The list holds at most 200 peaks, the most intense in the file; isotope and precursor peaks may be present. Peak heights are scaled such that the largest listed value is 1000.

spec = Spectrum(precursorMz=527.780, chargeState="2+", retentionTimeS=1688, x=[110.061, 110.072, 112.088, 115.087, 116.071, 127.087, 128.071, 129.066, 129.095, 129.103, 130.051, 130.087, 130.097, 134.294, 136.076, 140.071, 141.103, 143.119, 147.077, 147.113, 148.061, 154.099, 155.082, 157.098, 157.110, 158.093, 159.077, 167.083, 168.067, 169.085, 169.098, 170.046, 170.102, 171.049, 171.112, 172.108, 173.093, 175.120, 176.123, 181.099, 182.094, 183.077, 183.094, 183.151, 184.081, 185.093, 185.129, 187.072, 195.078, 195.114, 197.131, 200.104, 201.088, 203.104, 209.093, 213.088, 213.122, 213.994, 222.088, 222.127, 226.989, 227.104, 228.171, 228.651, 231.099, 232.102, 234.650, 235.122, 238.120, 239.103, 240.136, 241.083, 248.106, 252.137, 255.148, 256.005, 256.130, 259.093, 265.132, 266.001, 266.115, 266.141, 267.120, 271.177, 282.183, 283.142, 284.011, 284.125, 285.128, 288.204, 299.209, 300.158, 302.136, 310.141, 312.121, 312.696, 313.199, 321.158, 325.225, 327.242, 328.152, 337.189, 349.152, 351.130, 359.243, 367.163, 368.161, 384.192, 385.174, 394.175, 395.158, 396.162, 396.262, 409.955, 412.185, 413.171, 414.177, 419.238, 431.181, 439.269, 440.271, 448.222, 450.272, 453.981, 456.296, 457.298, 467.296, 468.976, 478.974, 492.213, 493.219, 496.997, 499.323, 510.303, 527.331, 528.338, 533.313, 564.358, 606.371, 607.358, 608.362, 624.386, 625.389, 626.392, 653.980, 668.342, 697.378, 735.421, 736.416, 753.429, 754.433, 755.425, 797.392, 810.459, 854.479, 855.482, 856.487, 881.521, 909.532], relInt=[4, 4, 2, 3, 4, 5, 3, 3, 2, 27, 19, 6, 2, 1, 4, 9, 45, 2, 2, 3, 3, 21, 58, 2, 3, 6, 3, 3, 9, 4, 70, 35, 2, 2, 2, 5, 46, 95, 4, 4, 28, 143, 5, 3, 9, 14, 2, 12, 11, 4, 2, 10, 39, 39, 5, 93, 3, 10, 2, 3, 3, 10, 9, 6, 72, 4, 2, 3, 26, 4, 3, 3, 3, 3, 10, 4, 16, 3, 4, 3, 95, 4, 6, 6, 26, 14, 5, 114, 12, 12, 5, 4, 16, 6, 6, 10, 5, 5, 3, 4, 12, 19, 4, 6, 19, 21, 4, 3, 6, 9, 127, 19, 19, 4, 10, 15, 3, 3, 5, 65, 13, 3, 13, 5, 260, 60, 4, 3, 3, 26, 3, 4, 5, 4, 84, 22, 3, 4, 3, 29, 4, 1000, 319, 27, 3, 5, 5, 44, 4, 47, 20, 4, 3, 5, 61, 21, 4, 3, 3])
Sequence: Q(deam)ATEPAPALR
Reliability: fairly confident
Competing matches: QATEPAPALR at M+1, doubtful
The 1 Da shift has two readings: isotope or deamidation.
Mods: deamidation on Q1
Calculated monoisotopic mass: 1053.5455 Da
Matched intensity: 74%
From protein: Protein O-linked-mannose beta-1,4-N-acetylglucosaminyltransferase 2 (POMGNT2, Q8NAT1)
Location: 41-50
Organism: Homo sapiens
Annotation for the first candidate: y1 = 175.120 | y2 = 288.204 | y3 = 359.243 | y4 = 456.296 | y6 = 624.386 | y6++ = 312.696 | y7 = 753.429 | y8 = 854.479 | b2 = 201.088 | b3 = 302.136 | b4 = 431.181 | y1-H2O = 157.110 | y1-NH3 = 158.093 | y2-NH3 = 271.177 | y4-NH3 = 439.269 | y5-NH3 = 510.303 | y6-NH3 = 607.358 | y7-H2O = 735.421 | b2-H2O = 183.077 | b3-H2O = 284.125 | b4-H2O = 413.171 | a2 = 173.093 | internal PA-CO = 141.103 | internal PA = 169.098 | internal AL = 185.129 | internal TE-CO = 203.104 | internal EP-H2O = 209.093 | internal TE-H2O = 213.088 | internal EP = 227.104 | internal TE = 231.099 | internal APA = 240.136 | internal PAL = 282.183 | internal TEP-H2O = 310.141 | internal TEP = 328.152 | internal PAPA = 337.189 | internal PAPAL = 450.272 | Imm-R-NH3 = 112.088 | internal PA iso1 = 170.102 | y1 iso1 = 176.123 | b2-H2O iso1 = 184.081 | internal TE iso1 = 232.102 | b3-H2O iso1 = 285.128 | y6++ iso1 = 313.199 | b4-H2O iso1 = 414.177 | y4-NH3 iso1 = 440.271 | y4 iso1 = 457.298 | y6-NH3 iso1 = 608.362 | y6 iso1 = 625.389 | y6 iso2 = 626.392 | y7 iso1 = 754.433 | y8 iso1 = 855.482 | y8 iso2 = 856.487

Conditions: This sample is of Homo sapiens origin. The proteins underwent trypsin digestion. Fragmentation was done with HCD.